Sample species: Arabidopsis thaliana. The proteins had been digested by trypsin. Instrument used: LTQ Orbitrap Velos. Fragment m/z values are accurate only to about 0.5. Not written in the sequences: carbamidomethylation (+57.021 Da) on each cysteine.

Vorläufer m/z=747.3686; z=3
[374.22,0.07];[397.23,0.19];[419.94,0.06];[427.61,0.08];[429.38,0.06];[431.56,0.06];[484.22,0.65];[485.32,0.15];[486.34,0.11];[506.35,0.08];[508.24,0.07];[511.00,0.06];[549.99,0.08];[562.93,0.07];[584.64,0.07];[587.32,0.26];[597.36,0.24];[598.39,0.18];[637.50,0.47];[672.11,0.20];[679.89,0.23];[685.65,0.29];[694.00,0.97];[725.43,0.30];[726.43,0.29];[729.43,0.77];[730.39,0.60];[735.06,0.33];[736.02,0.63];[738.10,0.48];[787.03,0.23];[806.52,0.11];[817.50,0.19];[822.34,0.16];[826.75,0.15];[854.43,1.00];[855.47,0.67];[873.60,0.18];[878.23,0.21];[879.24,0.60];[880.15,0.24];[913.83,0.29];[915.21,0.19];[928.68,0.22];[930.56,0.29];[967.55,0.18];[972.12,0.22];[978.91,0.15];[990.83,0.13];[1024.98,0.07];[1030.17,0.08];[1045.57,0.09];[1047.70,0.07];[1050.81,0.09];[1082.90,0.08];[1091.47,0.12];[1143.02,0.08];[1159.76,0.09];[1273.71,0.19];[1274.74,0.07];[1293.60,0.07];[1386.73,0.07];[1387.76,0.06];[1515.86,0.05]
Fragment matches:
854.43 y7
694.00 b12++
855.47 y7 M+1
484.22 y4
879.24 b15++
637.50 b11++
725.43 y6
930.56 b8
587.32 b5
597.36 y5
878.23 y15++
1273.71 b11
817.50 b7
397.23 y3
967.55 y8
822.34 b14++
485.32 y4 M+1
1045.57 b9
1386.73 b12
1047.70 b18++
1274.74 b11 M+1
1293.60 y11-NH3
1387.76 b12 M+1
1515.86 b13
Candidate: S(+27.99)KELTTEIDNNIEQISSYK
Probability correct: 35%
Alternatives: (+27.99)-SKELTTEIDNNIEQISSYK [35%]; SK(+27.99)ELTTEIDNNIEQISSYK [10%]; SKELT(+27.99)TEIDNNIEQISSYK [5%]